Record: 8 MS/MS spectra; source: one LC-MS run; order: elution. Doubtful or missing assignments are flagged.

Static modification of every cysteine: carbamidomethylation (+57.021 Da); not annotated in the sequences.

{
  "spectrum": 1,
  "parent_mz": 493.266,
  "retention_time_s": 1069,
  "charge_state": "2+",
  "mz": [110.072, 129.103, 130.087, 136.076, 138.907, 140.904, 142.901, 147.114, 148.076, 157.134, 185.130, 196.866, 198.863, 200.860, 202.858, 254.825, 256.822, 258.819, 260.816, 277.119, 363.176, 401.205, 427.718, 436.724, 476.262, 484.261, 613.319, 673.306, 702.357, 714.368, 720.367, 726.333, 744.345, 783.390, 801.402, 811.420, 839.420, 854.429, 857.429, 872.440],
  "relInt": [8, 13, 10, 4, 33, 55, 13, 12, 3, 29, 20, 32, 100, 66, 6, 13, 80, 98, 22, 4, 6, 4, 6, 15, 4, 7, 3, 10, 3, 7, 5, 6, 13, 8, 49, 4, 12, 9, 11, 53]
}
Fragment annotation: -
Proposed peptide: unidentified

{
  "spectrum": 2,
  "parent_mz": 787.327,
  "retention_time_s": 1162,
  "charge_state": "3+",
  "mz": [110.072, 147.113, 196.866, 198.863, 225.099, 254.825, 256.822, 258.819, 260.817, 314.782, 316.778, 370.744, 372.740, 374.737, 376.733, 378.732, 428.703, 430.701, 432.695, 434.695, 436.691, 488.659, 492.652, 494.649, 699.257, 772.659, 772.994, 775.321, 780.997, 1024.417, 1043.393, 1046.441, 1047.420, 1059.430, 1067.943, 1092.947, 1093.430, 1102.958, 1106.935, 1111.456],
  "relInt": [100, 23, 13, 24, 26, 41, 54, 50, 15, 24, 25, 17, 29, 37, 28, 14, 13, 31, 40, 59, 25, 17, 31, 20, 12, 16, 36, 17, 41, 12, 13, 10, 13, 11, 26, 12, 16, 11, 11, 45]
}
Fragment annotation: -
Proposed peptide: no confident match

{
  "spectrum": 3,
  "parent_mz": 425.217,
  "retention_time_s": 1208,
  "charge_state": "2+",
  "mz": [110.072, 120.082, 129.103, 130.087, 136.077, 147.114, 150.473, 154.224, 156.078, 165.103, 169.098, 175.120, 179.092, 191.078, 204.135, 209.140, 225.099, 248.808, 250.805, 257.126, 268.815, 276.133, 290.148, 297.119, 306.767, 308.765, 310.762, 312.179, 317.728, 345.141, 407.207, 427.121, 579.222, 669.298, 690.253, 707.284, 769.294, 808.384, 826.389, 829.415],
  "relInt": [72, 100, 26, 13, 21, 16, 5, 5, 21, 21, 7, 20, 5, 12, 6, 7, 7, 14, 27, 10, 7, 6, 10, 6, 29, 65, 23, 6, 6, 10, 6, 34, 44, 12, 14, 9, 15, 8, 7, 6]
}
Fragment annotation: -
Proposed peptide: unassigned

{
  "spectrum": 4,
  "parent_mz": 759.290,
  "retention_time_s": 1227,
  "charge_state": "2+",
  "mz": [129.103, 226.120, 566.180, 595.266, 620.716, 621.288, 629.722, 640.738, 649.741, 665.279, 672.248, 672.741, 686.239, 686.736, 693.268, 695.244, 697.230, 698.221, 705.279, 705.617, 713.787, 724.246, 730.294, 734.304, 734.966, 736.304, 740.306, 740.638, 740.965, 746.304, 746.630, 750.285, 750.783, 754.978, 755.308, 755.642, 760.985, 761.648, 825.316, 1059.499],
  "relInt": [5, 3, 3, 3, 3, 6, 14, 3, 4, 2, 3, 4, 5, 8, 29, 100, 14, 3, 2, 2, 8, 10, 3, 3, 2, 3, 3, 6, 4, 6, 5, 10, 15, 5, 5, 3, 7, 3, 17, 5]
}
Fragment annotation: -
Proposed peptide: no peptide assigned

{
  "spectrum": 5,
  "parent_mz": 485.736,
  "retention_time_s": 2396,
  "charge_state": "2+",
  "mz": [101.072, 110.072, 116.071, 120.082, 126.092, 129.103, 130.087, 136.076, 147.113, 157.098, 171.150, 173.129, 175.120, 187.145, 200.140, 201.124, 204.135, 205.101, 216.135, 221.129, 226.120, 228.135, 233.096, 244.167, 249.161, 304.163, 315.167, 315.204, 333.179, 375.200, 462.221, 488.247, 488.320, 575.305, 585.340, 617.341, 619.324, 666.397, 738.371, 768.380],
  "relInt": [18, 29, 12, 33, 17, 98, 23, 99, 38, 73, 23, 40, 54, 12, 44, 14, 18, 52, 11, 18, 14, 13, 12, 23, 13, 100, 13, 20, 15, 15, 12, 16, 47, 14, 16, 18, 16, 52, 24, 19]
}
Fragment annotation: y1 +K (147.113); y2 +G (204.135); y3 +E (333.179); y4 +E (462.221); y5 +L (575.305); y6 +Y (738.371); b2 +TM (233.096); y1-H2O (129.103); y1-NH3 (130.087); y3-H2O (315.167); a2 (205.101); immonium Y (136.076)
Proposed peptide: TMYLEEGK (very likely, 95%)
Formula: C42H67N9O15S

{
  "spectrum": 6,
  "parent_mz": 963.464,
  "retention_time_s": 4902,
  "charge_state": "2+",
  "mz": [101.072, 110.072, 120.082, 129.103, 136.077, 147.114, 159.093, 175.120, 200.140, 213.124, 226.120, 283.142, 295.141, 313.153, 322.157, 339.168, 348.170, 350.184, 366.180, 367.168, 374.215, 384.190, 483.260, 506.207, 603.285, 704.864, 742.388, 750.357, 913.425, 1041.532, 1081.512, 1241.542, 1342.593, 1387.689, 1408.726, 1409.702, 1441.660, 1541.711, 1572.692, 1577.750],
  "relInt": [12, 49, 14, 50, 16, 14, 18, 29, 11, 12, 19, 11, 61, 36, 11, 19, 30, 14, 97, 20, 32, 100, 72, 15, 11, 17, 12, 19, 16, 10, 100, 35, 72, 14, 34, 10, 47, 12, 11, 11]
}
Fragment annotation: -
Proposed peptide: no confident match

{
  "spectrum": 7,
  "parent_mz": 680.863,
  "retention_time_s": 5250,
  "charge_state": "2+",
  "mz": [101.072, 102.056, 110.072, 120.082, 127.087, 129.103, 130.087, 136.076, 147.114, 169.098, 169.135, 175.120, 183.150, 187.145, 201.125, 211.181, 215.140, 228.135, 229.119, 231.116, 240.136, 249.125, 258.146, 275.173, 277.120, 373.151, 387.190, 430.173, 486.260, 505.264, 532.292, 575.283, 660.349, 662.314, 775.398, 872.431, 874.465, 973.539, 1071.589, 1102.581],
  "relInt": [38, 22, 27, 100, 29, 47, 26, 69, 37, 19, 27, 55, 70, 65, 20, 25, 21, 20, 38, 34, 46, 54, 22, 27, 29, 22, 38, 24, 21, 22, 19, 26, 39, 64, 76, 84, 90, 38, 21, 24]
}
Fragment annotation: -
Proposed peptide: no reliable match
Part of the spectrum fits: ASVEVVISPTSDR, 2+, precursor 680.36. Ions: y1 (175.120); b3 (258.146); b4 (387.190); y5 (575.283); y6 (662.314); y7 (775.398); y8 (874.465); y10 (1102.581)

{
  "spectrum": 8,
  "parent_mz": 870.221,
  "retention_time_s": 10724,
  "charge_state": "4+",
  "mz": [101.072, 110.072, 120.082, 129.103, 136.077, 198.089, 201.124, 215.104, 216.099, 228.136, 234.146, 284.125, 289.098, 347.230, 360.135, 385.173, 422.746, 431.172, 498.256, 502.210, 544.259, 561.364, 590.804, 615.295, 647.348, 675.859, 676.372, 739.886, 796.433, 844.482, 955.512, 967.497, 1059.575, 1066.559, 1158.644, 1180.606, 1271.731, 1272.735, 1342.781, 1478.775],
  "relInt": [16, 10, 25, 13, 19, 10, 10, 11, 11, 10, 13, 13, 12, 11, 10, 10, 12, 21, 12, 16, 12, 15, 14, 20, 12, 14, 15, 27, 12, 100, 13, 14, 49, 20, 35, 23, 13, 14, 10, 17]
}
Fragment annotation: -
Proposed peptide: no peptide assigned

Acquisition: Derived from Candida albicans. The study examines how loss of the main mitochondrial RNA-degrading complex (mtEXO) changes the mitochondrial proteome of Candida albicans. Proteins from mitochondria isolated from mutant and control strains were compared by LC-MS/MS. Recorded for this sample: material: isolated mitochondria; extract: FASP trypsin digest. Proteolytic enzyme: trypsin. Mass spectrometer: LTQ Orbitrap Elite. Fragmentation method: HCD.